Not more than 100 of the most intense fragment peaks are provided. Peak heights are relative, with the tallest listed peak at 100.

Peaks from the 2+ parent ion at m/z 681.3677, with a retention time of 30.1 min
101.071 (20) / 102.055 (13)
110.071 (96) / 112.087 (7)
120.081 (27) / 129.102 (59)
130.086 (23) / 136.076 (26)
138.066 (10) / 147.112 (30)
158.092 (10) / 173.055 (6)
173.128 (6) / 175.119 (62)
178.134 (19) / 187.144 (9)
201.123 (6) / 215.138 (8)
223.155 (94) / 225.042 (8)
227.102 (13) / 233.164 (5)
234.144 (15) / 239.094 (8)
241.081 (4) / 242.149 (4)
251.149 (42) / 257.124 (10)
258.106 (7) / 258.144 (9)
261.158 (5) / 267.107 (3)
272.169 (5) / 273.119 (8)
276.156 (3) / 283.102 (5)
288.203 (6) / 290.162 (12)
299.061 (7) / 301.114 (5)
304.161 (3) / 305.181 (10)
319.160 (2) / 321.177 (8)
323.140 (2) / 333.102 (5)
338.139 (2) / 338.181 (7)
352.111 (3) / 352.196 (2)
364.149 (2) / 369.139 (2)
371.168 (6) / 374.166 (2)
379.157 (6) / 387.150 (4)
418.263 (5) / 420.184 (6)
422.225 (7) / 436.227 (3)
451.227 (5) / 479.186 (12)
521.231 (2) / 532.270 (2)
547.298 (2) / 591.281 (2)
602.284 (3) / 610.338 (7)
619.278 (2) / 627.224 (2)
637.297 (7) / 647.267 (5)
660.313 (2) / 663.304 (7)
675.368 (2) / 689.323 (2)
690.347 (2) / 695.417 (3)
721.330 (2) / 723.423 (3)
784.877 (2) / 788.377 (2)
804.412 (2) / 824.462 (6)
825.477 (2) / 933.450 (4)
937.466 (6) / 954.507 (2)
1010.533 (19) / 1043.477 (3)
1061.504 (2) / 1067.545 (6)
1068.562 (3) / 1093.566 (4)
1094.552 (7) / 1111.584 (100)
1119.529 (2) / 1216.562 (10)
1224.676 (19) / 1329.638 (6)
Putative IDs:
1. HITGETLGGHAIR (prob. 0.99)
PTMs: none; Explained intensity: 48%; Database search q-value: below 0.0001; Measured neutral mass: 1360.721 Da; Stretches of unproven order: G4-E5, G8-A11
Annotation: imm. E at 102.06 | imm. H at 110.07 | imm. R-NH3 at 112.09 | y1-NH3 at 158.09 | y1 at 175.12 | int(IT-CO) at 187.14 | int(IT) at 215.14 | a2 at 223.16 | b2 at 251.15 | y2 at 288.20 | b3 at 352.20 | y11-H2O²⁺ at 547.30 | y6 at 610.34 | y7 at 723.42 | y8 at 824.46 | y10 at 1010.53 | y11-H2O at 1093.57 | y11-NH3 at 1094.55 | y11 at 1111.58 | y12 at 1224.68
Probably co-isolated: DGQQEEQELASK, charge 2, m/z 681.31; its peaks: y1 at 147.11 | b2 at 173.06 | y2 at 234.14 | b3 at 301.11 | y3 at 305.18 | y4 at 418.26 | y6 at 675.37 | y7 at 804.41 | y8 at 933.45 | y9 at 1061.50

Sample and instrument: Origin (species): Schistosoma mansoni. Experimental condition: material: male head; time: adult, 45 days after mouse infection; sex: male. Proteolysis was carried out with trypsin.